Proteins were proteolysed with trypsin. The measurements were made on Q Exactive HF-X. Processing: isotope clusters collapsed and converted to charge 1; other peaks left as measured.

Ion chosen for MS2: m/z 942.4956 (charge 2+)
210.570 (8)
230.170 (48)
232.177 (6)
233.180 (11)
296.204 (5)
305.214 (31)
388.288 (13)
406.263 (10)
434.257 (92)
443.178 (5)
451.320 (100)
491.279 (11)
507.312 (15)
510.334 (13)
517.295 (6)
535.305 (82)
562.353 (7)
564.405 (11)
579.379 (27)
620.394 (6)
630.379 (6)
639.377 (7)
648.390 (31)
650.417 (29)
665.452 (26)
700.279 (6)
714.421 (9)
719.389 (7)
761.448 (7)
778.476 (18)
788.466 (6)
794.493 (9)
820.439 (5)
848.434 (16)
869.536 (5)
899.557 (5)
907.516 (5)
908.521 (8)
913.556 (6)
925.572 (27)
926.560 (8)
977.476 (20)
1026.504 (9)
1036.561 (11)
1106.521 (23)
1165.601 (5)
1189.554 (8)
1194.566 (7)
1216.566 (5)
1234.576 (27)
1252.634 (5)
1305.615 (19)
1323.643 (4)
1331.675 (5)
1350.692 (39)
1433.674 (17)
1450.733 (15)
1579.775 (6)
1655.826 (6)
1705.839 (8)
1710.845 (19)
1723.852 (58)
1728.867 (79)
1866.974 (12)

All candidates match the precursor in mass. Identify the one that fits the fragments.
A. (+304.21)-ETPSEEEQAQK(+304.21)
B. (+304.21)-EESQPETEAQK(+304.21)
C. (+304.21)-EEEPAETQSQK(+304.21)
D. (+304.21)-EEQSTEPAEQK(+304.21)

Answer A: (+304.21)-ETPSEEEQAQK(+304.21).

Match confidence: 99%
Annotation: y_1 at 451.32, y_2 at 579.38, y_3 at 650.42, y_4 at 778.48, y_5 at 907.52, y_6 at 1036.56, y_7 at 1165.60, y_8 at 1252.63, y_10 at 1450.73, b_1 at 434.26, b_2 at 535.31, b_4 at 719.39, b_5 at 848.43, b_6 at 977.48, b_7 at 1106.52, b_8 at 1234.58, b_9 at 1305.62, b_10 at 1433.67, y_2-NH3 at 562.35, y_4-NH3 at 761.45, y_9-H2O at 1331.68, b_2-H2O at 517.30, b_8-H2O at 1216.57, a_1 at 406.26, a_2 at 507.31, a_5 at 820.44, int PSEE at 443.18, int PSEEEQ at 700.28, whole tag at 305.21